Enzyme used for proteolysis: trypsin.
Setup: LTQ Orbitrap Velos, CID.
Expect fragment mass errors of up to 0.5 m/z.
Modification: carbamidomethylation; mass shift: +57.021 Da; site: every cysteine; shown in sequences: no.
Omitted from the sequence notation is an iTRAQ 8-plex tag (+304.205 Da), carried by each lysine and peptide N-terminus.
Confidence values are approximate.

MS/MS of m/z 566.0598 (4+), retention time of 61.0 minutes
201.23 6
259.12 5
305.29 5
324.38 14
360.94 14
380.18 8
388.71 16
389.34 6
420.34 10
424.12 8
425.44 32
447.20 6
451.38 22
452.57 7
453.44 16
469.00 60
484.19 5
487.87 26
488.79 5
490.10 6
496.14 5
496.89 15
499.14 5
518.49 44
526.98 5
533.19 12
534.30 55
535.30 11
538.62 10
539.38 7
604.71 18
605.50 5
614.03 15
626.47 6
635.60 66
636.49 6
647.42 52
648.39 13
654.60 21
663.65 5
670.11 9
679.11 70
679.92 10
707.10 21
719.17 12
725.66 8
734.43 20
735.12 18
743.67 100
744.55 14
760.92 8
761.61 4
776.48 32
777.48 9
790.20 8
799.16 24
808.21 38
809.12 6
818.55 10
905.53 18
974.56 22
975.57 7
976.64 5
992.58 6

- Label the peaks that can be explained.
  451.38 y1+ +K | 360.94 y3++ +LR | 425.44 y4++ +E | 469.00 y5++ +S | 518.49 y6++ +V | 635.60 y8++ +FS | 679.11 y9++ +S | 743.67 y10++ +E | 808.21 y11++ +E | 420.34 b1+ +D | 534.30 b2+ +N | 647.42 b3+ +L | 324.38 b3++ | 776.48 b4+ +E | 905.53 b5+ +E | 992.58 b6+ +S | 614.03 b8++ +FS | 707.10 b10++ +VS | 626.47 y8-H2O++ | 670.11 y9-H2O++ | 734.43 y10-H2O++ | 799.16 y11-H2O++ | 974.56 b6-H2O+ | 654.60 b9-H2O++ | 452.57 y1+ M+1 | 535.30 b2+ M+1 | 648.39 b3+ M+1 | 777.48 b4+ M+1

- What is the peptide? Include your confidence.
  DNLEESFSVSELRK
Assignment confidence: almost certain

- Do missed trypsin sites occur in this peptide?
  Total missed: 1 (after R13).

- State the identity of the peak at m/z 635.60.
  Ion: y8++. m/z: 635.60. Corresponds to the last 8 residues (FSVSELRK), charge 2+.